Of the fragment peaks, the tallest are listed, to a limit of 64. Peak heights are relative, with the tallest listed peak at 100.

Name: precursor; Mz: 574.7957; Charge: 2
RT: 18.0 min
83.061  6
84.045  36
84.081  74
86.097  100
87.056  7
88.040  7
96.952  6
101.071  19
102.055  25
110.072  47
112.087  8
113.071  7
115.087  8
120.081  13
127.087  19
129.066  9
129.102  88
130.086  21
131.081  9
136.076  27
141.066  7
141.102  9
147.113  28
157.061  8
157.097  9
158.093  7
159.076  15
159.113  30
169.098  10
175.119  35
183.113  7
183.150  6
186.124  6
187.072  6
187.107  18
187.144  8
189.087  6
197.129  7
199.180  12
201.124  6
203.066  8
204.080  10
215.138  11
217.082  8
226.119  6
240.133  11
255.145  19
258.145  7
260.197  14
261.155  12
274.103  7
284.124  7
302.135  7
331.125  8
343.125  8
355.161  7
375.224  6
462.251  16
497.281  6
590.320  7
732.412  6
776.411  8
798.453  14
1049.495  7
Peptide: VSDASVQSDLK
Estimated probability: 99%
Modifications: none
Theoretical neutral mass: 1147.5721 Da
Bond coverage: 8 of 10
Observed mass: 1147.577 Da
Stretches of unproven order: V1-S2, S5-V6
Fragment matches:
147.113 y1
260.197 y2
375.224 y3
462.251 y4
590.320 y5
776.411 y7
187.107 b2
302.135 b3
129.102 y1-H2O
130.086 y1-NH3
169.098 b2-H2O
284.124 b3-H2O
355.161 b4-H2O
159.113 a2
240.133 int(ASV-H2O)
258.145 int(ASV)
274.103 int(SDA)
331.125 int(QSD)
84.045 Q-NH3 immonium
84.081 K-NH3 immonium
86.097 L/I immonium
88.040 D immonium
101.071 Q immonium

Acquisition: Digestion of the proteins employed trypsin. Spectra were acquired by HCD fragmentation.